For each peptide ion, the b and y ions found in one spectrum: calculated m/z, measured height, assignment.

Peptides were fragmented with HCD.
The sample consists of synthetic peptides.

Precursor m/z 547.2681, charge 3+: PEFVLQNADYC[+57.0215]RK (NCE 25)
[
[147.113,12] y1
[227.103,311] b2
[303.214,6] y2
[313.658,82] y4²⁺
[371.171,26] y5²⁺
[374.171,97] b3
[406.690,31] y6²⁺
[463.245,29] y3
[463.711,50] y7²⁺
[473.239,106] b4
[527.740,69] y8²⁺
[584.282,227] y9²⁺
[586.324,95] b5
[626.308,78] y4
[633.817,200] y10²⁺
[707.351,999] y11²⁺
[714.382,54] b6
[741.335,157] y5
[747.346,9] b12²⁺
[771.872,396] y12²⁺
[812.372,56] y6
[828.425,33] b7
[899.462,4] b8
[926.415,89] y7
[1014.489,26] b9
[1054.474,23] y8
[1167.557,18] y9
]

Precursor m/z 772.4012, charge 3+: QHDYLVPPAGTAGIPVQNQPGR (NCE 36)
[
[175.119,33] y1
[266.125,27] b2
[329.193,96] y3
[381.152,32] b3
[427.214,8] b7²⁺
[448.241,84] y8²⁺
[457.252,23] y4
[544.215,40] b4
[571.295,66] y5
[625.812,6] b12²⁺
[657.299,116] b5
[699.353,117] y6
[756.367,335] b6
[780.418,58] y16²⁺
[798.422,57] y7
[853.420,27] b7
[895.474,999] y8
[1008.559,22] y9
[1021.510,9] b9
[1065.580,133] y10
[1078.532,8] b10
[1136.617,33] y11
[1237.665,7] y12
[1294.686,22] y13
[1307.638,19] b13
]

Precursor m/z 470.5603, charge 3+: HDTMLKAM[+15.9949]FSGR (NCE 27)
[
[175.119,62] y1
[232.140,65] y2
[253.093,653] b2
[307.142,57] y5²⁺
[319.172,172] y3
[342.660,96] y6²⁺
[354.141,76] b3
[399.202,191] b7²⁺
[406.708,236] y7²⁺
[463.250,224] y8²⁺
[466.241,515] y4
[472.720,56] b8²⁺
[485.181,280] b4
[528.770,153] y9²⁺
[579.294,751] y10²⁺
[598.265,426] b5
[613.276,293] y5
[636.807,999] y11²⁺
[684.313,532] y6
[726.360,111] b6
[812.408,166] y7
[925.492,61] y8
]

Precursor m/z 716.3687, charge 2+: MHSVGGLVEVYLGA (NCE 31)
[
[147.076,118] y2
[260.160,208] y3
[269.107,90] b2
[341.671,18] b7²⁺
[356.139,40] b3
[391.205,121] b8²⁺
[423.224,66] y4
[455.207,32] b4
[455.726,464] b9²⁺
[505.260,200] b10²⁺
[512.229,30] b5
[522.292,11] y5
[569.250,49] b6
[586.792,22] b11²⁺
[682.334,319] b7
[781.403,318] b8
[910.445,999] b9
[1009.514,887] b10
[1172.577,430] b11
[1285.661,19] b12
]

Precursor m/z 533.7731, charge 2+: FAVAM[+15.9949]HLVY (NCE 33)
[
[182.081,656] y1
[219.113,999] b2
[281.150,110] y2
[318.181,90] b3
[337.160,83] b6²⁺
[389.218,15] b4
[393.702,83] b7²⁺
[424.720,26] y7²⁺
[531.293,167] y4
[536.254,14] b5
[673.313,206] b6
[678.328,75] y5
[749.365,220] y6
[786.397,189] b7
[848.433,254] y7
[885.465,58] b8
[919.471,125] y8
]

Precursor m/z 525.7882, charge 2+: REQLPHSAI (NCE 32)
[
[132.102,58] y1
[203.139,45] y2
[264.150,40] b4²⁺
[286.151,21] b2
[290.171,39] y3
[312.677,72] b5²⁺
[381.206,981] b6²⁺
[414.210,155] b3
[424.722,999] b7²⁺
[427.230,72] y4
[460.241,401] b8²⁺
[524.283,140] y5
[527.294,866] b4
[624.346,170] b5
[761.405,279] b6
[848.437,21] b7
[919.474,7] b8
]

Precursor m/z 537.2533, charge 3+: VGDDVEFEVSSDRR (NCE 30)
[
[157.097,45] b2
[166.114,17] y2²⁺
[175.119,24] y1
[272.124,16] b3
[310.659,2] y5²⁺
[331.220,89] y2
[360.193,15] y6²⁺
[387.151,27] b4
[424.715,12] y7²⁺
[498.249,64] y8²⁺
[562.770,108] y9²⁺
[612.304,160] y10²⁺
[615.262,2] b6
[620.311,6] y5
[669.818,167] y11²⁺
[718.320,16] b13²⁺
[719.379,10] y6
[727.331,268] y12²⁺
[755.842,999] y13²⁺
[848.422,5] y7
[891.373,6] b8
[995.490,3] y8
[1124.533,3] y9
]

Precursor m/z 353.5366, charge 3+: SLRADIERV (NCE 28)
[
[118.086,188] y1
[179.116,62] b3²⁺
[201.123,93] b2
[272.148,92] b5²⁺
[274.187,251] y2
[357.224,124] b3
[393.211,115] b7²⁺
[403.230,839] y3
[428.262,147] b4
[429.743,999] y7²⁺
[486.285,839] y8²⁺
[516.314,389] y4
[543.289,887] b5
[631.341,121] y5
[702.378,192] y6
]

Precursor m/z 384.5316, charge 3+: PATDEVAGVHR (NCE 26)
[
[156.593,44] y2²⁺
[169.097,101] b2
[175.119,145] y1
[206.127,38] y3²⁺
[234.638,187] y4²⁺
[270.156,350] y5²⁺
[312.178,293] y2
[319.690,51] y6²⁺
[385.172,221] b4
[411.246,103] y3
[441.725,48] y8²⁺
[468.268,941] y4
[489.238,16] b10²⁺
[492.249,147] y9²⁺
[514.214,822] b5
[527.767,123] y10²⁺
[539.305,999] y5
[613.283,286] b6
[638.373,83] y6
[684.320,14] b7
[741.341,37] b8
[767.416,33] y7
[882.443,39] y8
]